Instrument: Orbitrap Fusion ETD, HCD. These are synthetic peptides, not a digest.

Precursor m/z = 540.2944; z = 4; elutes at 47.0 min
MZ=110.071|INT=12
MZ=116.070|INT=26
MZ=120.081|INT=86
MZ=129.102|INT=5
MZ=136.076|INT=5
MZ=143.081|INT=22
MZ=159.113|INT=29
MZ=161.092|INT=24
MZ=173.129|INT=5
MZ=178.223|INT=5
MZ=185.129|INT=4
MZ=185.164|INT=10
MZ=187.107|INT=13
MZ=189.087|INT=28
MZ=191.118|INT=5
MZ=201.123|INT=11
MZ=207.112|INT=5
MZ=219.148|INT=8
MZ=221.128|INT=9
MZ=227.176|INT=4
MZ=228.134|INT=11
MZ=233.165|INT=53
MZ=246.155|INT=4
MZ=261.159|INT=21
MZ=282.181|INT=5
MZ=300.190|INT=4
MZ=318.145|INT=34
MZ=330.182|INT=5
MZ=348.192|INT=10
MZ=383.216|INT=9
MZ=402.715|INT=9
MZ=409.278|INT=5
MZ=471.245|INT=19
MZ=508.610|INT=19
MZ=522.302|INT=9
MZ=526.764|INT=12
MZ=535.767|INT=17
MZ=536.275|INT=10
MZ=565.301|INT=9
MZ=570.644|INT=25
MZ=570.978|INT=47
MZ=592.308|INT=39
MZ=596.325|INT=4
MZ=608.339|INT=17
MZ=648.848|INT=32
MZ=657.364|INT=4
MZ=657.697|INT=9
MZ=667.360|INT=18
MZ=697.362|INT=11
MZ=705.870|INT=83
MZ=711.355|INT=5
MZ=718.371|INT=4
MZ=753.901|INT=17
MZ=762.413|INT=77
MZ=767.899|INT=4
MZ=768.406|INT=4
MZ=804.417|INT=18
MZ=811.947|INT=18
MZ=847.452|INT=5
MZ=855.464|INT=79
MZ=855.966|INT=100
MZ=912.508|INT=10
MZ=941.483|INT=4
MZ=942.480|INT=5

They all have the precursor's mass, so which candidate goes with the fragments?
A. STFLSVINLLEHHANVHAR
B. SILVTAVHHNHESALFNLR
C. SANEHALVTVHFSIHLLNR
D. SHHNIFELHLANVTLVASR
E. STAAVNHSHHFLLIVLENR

A
b and y ions matched to peaks: 21 for A, 1 for B, 3 for C, 1 for D and 2 for E.

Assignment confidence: 0.99
Fragment ions:
mz,ion
110.071,immonium H
120.081,immonium F
159.113,internal SV-CO
161.092,a2
173.129,internal LS-CO
187.107,internal SV
189.087,b2
201.123,internal LS
227.176,internal LL
228.134,internal IN
233.165,internal FL-CO
246.155,y2
261.159,internal FL
282.181,internal LSV-H2O
300.190,internal LSV
318.145,b3-H2O
330.182,internal FLS-H2O
348.192,internal FLS
383.216,y3
402.715,y7²⁺
471.245,y8²⁺
508.610,y13³⁺
526.764,y9-H2O²⁺
535.767,y9²⁺
536.275,b5
570.644,y15³⁺
570.978,y15³⁺ isotope
592.308,y10²⁺
596.325,y5
608.339,y16³⁺
648.848,y11²⁺
657.364,y17³⁺
657.697,y17³⁺ isotope
667.360,y6
697.362,y12-NH3²⁺
705.870,y12²⁺
753.901,y13-NH3²⁺
762.413,y13²⁺
804.417,y7
811.947,y14²⁺
855.464,y15²⁺
855.966,y15²⁺ isotope
941.483,y8
942.480,y8 isotope